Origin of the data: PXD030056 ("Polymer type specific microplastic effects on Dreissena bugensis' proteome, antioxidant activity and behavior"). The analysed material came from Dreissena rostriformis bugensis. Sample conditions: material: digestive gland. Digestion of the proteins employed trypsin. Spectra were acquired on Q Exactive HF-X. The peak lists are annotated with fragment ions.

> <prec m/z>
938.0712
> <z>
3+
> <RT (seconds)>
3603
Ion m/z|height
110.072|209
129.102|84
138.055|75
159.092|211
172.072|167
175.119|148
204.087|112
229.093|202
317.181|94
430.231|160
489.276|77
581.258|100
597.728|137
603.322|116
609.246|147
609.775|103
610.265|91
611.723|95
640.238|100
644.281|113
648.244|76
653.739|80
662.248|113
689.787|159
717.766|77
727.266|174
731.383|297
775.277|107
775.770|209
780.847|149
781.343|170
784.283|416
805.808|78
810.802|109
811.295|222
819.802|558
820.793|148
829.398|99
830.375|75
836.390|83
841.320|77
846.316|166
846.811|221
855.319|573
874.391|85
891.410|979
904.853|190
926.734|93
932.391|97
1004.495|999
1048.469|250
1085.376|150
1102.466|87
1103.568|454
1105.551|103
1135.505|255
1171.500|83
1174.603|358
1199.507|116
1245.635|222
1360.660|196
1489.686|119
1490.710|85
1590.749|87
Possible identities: unidentified
Neutral mass: 2811.192 Da